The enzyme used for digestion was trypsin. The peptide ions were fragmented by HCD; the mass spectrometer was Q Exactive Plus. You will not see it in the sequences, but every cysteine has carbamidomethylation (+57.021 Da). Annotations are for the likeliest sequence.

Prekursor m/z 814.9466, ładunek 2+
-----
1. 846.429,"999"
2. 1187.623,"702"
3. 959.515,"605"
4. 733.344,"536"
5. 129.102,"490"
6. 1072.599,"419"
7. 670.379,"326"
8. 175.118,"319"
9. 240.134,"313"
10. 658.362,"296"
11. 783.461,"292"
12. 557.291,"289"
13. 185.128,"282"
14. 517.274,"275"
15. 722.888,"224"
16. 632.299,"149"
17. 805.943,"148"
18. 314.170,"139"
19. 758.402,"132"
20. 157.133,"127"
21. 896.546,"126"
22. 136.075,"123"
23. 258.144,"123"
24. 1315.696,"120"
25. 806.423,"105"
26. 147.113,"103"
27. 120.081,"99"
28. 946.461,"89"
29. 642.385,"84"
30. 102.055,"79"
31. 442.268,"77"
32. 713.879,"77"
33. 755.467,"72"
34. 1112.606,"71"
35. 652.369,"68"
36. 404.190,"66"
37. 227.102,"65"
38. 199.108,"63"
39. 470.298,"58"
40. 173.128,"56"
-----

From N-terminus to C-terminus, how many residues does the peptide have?
Length: 14 residues.

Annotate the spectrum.
846.43 [y(7)], 1187.62 [y(10)], 959.52 [y(8)], 733.34 [y(6)], 1072.60 [y(9)], 670.38 [b(6)], 175.12 [y(1)], 240.13 [int EK-H2O], 658.36 [y(11)^2], 783.46 [b(7)], 557.29 [b(5)], 185.13 [b(2)], 517.27 [y(4)], 722.89 [y(12)^2], 632.30 [y(5)], 805.94 [prec-H2O^2], 314.17 [b(3)], 758.40 [y(13)^2], 157.13 [a(2)], 896.55 [b(8)], 258.14 [int EK], 806.42 [prec-NH3^2], 642.39 [a(6)], 102.06 [imm(E)], 442.27 [b(4)], 713.88 [y(12)-H2O^2], 755.47 [a(7)], 1112.61 [b(10)], 652.37 [b(6)-H2O], 404.19 [y(3)], 470.30 [int KDLI]

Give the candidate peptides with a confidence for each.
LAEKDLIITDLNDR
Conf.: 0.99
Alternatives: none

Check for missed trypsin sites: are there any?
Yes, 1; the enzyme did not cut after K4.

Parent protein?
N-acetyltransferase domain-containing protein (AXG93_2079s1170, A0A176VS21), residues 54 to 67 (other genes whose proteins hold it: 1).

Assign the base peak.
Ion y(7) is the peak at m/z 846.429: the last 7 residues (ITDLNDR), charge 1+.